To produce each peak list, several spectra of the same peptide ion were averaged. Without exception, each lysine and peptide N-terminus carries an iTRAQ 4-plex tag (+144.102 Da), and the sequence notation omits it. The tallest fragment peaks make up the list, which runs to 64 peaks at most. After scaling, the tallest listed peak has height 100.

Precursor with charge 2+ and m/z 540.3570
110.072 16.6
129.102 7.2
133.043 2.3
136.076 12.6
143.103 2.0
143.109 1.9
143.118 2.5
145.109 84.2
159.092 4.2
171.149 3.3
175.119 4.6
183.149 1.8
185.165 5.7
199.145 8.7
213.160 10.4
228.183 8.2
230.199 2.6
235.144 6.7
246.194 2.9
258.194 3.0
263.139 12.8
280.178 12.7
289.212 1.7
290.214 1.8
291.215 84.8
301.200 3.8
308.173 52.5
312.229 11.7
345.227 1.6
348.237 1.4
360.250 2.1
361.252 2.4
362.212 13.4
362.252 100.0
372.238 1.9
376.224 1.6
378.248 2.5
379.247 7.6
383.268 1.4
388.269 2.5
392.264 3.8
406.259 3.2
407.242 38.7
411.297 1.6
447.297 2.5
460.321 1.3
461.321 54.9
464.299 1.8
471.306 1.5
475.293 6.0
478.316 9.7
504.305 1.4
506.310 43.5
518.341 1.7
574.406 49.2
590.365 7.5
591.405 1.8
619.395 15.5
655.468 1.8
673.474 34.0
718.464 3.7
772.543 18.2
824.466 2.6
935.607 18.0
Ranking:
#1 YVVLVAK (secure)
Modified residues: only the fixed ones
Formula: C47[13C]6H90N10[15N]2O11
Monoisotopic mass: 1078.6994 Da
Matched intensity: 80%
Bonds covered: 6 of 6
Residues whose order the peaks leave open: none
Assigned peaks: y2+ 362.25 | y1+ 291.22 | cleaved tag 145.11 | y3+ 461.32 | b1+ 308.17 | y4+ 574.41 | b3+ 506.31 | b2+ 407.24 | y5+ 673.47 | y6+ 772.54 | b4+ 619.40 | a1+ 280.18 | imm Y 136.08 | int(VVL) 312.23 | int(VL) 213.16 | a3+ 478.32 | int(VV) 199.15 | a2+ 379.25 | int(VL-CO) 185.17 | b5+ 718.46 | int(VV-CO) 171.15 | a4+ 591.41 | y2-NH3+ 345.23 | int(VVLV) 411.30 | int(VLVA) 383.27

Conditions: The sample under study is from Plasmodium falciparum. Frag. method: HCD.